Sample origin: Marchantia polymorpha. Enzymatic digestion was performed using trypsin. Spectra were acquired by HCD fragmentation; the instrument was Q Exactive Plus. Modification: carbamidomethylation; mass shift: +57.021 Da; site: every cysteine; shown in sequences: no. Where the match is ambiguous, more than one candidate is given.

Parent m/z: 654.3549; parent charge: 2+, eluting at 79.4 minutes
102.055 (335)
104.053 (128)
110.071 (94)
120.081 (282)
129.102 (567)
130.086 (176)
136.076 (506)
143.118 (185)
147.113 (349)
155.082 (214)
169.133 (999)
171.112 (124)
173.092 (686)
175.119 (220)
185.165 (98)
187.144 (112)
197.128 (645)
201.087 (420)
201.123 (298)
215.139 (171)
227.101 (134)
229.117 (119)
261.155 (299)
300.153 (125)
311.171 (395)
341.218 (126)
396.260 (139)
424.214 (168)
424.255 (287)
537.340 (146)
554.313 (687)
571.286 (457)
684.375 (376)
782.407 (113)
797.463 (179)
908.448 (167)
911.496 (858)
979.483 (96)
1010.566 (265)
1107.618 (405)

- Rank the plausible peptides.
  {"AEPVNLIFYNK": 0.99}

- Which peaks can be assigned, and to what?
  - Imm-E, 102.055
- Imm-F, 120.081
- y(1)-H2O, 129.102
- y(1)-NH3, 130.086
- Imm-Y, 136.076
- y(1), 147.113
- int(PV-CO), 169.133
- a(2), 173.092
- int(PV), 197.128
- b(2), 201.087
- int(EP), 227.101
- y(2), 261.155
- int(PVN), 311.171
- int(NLI), 341.218
- y(3), 424.214
- int(PVNL), 424.255
- int(PVNLI), 537.340
- y(9)^2+, 554.313
- y(4), 571.286
- y(5), 684.375
- y(7), 911.496
- y(8), 1010.566
- y(9), 1107.618

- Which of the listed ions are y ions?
  y1, y2, y3, y4, y5, y7, y8 and y9.

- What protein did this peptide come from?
  DNA-directed RNA polymerase subunit beta'' (rpoC2, P06274), residues 2 to 12.

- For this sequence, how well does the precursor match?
  Calculated m/z 654.3533 implies an error of +2.4 ppm.